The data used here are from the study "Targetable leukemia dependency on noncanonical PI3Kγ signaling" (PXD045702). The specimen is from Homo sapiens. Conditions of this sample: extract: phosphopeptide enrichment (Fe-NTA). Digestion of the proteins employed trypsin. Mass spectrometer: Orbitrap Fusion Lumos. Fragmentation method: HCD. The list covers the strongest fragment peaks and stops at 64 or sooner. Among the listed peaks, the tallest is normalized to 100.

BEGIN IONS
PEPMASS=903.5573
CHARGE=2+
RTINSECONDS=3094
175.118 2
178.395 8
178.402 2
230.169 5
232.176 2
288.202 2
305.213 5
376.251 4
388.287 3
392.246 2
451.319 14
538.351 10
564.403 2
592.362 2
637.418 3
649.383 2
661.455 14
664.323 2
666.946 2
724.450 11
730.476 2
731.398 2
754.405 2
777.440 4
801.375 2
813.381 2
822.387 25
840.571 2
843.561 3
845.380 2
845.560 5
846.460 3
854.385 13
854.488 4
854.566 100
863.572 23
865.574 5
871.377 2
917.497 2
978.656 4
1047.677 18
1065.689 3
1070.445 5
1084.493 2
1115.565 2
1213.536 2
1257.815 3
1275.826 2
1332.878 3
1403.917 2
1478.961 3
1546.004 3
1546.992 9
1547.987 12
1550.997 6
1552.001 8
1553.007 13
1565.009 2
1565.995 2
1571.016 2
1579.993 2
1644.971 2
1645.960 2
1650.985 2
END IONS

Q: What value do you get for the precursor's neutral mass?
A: 1805.100 Da, where the mass equals 2 times (m/z − 1.00728).

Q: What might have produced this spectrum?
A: (+304.21)-AGK(+304.21)LS(+79.97)PLK(+304.21) (confidence 0.99)

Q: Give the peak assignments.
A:
y1 451.32
y2 564.40
y3 661.46
b1 376.25
b3 865.57
b4 978.66
y4-H3PO4 730.48
y5-H3PO4 843.56
y7-H3PO4 1332.88
y7-H3PO4^2+ 666.95
b5-H3PO4 1047.68
b7-H3PO4 1257.82
p-H3PO4^2+ 854.57
cleaved tag 305.21